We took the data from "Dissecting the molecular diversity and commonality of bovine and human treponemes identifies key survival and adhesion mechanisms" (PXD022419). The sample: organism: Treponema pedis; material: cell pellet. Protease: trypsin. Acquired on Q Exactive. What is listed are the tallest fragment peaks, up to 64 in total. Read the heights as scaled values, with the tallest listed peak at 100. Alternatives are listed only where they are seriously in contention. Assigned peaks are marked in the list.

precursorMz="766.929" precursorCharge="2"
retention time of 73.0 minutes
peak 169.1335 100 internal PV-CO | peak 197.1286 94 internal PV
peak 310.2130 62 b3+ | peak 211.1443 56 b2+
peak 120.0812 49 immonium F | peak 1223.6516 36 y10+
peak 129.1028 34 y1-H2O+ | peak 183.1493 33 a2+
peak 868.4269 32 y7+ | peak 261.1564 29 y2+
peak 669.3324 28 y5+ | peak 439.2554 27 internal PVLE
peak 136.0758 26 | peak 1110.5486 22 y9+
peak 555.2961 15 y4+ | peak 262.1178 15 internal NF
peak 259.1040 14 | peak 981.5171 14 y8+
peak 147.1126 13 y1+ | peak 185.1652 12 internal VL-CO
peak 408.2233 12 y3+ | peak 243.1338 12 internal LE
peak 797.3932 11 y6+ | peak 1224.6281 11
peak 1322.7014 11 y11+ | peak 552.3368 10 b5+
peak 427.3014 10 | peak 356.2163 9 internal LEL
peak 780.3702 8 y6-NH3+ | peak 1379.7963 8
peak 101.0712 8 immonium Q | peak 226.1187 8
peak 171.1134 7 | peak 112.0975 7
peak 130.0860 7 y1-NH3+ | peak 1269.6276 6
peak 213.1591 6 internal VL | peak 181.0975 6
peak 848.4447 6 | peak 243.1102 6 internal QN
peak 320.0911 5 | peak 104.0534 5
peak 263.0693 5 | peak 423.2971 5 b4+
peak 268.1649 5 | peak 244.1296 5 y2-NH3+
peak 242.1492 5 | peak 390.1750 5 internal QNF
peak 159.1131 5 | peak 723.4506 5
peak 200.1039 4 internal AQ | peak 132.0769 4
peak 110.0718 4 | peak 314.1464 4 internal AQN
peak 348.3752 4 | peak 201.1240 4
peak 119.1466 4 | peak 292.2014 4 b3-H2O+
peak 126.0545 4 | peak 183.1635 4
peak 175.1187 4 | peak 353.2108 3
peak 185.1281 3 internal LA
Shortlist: {"IPVLELAQNFFNK": "99%"}
Modifications: none
Calculated mass: 1531.8399 Da
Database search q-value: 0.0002
Protein match: 3-hydroxyacid dehydrogenase (TPE_2051, S5ZW25)
Neutral mass: 1531.843 Da
Stretches of unproven order: I1-P2